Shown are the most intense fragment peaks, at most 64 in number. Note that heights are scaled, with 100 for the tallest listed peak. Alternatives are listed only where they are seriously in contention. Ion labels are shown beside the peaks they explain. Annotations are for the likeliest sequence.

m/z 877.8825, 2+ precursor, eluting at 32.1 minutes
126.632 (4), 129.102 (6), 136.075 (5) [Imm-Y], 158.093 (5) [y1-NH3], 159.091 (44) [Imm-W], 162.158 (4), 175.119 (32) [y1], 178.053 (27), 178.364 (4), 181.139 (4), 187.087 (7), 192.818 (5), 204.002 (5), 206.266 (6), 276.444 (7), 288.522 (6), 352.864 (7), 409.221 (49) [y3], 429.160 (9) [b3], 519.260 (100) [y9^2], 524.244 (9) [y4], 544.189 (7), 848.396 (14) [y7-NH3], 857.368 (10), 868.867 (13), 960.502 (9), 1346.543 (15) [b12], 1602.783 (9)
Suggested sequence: [Gln->pyro-Glu]-QMWSSDTAGQRDAYR
Probability: 90%
Not ruled out: none
Elemental formula: C73H107N23O26S
Calculated monoisotopic mass: 1753.7478 Da
Precursor error: +1.5 ppm
Explained intensity: 67%
Bonds covered: 5 of 14
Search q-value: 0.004
Precursor neutral mass: 1753.750 Da
Stretches of unproven order: Q1-W3, S4-D6, T7-R11, A13-Y14

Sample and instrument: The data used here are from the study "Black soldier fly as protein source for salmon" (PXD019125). organism=Salmo salar. Recorded for this sample: material: skin mucus; time: 7 weeks of feeding. Proteins were digested with trypsin. The peptide ions were fragmented by HCD; the mass spectrometer was Q Exactive.